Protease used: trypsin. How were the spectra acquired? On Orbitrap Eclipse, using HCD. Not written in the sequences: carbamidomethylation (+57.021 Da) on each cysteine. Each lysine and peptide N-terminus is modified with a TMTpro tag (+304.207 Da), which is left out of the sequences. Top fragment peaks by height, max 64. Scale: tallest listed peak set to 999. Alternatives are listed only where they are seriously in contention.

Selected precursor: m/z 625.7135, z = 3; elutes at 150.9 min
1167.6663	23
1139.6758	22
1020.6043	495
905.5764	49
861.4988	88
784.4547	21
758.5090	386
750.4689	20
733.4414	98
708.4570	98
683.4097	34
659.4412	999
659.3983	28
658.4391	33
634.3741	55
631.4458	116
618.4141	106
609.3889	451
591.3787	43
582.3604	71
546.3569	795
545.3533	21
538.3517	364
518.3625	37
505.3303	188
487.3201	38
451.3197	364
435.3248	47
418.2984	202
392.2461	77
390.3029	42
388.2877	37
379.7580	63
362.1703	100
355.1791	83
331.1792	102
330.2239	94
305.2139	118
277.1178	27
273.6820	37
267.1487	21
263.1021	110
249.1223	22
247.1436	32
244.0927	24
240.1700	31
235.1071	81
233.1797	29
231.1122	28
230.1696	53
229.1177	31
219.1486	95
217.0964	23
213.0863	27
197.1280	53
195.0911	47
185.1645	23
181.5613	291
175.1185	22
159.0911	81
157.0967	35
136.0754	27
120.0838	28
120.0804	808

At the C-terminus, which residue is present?
Lysine, i.e. K.

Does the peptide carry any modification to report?
Nope.

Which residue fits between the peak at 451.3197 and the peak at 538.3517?
A difference of 87.0320 is observed; it matches serine (S), residue mass 87.0320.

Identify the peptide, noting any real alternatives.
LQIVFDFVASK
Conf.: 99%
Alternatives: none in contention

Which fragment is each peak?
b(3) 659.4412
imm(F) 120.0804
b(2) 546.3569
b(6) 1020.6043
y(3) 609.3889
b(4) 758.5090
y(2) 538.3517
y(1) 451.3197
b(1) 418.2984
cleaved tag 305.2139
a(3) 631.4458
int FD 263.1021
int VFD 362.1703
y(4) 708.4570
int VF-CO 219.1486
int FD-CO 235.1071
b(5) 905.5764
y(3)-H2O 591.3787
a(1) 390.3029
a(2) 518.3625
int VF 247.1436
b(7) 1167.6663
a(7) 1139.6758

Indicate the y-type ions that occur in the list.
y1, y2, y3 and y4.

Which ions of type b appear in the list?
b1, b2, b3, b4, b5, b6 and b7.

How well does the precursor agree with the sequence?
Calculated m/z 625.7127 implies an error of +1.3 ppm.

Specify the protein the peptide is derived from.
FAS-associated factor 1 (FAF1, Q9UNN5), residues 596 to 606.